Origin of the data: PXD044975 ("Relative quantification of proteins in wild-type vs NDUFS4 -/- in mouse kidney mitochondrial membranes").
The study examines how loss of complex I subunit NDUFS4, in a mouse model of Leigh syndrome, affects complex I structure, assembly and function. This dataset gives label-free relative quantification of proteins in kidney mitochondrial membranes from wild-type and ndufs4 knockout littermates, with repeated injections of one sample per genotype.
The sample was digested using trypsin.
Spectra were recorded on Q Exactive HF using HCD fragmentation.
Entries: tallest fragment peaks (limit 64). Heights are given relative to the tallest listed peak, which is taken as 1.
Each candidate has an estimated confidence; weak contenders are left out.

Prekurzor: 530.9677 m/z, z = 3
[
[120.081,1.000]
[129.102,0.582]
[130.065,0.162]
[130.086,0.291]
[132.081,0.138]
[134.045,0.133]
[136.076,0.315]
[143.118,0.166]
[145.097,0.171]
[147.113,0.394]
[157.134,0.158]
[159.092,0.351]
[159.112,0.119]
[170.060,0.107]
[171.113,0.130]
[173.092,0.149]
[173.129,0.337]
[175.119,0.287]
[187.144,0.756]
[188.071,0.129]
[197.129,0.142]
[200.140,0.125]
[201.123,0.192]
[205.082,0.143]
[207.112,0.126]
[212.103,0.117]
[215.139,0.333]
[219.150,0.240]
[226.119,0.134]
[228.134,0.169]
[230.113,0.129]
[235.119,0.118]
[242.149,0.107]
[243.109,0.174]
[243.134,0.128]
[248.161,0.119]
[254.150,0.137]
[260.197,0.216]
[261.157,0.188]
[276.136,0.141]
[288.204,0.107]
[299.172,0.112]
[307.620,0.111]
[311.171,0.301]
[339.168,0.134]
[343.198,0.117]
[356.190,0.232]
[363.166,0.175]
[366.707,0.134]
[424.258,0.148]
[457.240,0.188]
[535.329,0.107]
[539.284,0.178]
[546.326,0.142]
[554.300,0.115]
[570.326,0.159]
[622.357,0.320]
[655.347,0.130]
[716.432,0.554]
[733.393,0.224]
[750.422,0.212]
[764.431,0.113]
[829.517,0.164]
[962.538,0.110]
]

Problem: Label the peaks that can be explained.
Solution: 147.113 (y1); 260.197 (y2); 535.329 (y4); 622.357 (y5); 750.422 (y6); 215.139 (b2); 343.198 (b3); 457.240 (b4); 570.326 (b5); 129.102 (y1-H2O); 130.086 (y1-NH3); 733.393 (y6-NH3); 366.707 (y6-H2O^2); 197.129 (b2-H2O); 187.144 (a2); 299.172 (NLA internal); 356.190 (IQN internal); 363.166 (QSF internal); 120.081 (imm F)

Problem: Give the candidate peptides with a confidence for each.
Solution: TIQNLASIQSFQIK, firm, 99%

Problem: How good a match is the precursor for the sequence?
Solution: theoretical_mz=530.9665; error=+2.2 ppm.

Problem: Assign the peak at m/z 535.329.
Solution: m/z 535.329 is identified as y4, representing the last 4 residues (FQIK), charge 1+.

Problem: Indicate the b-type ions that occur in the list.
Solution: b2, b3, b4 and b5.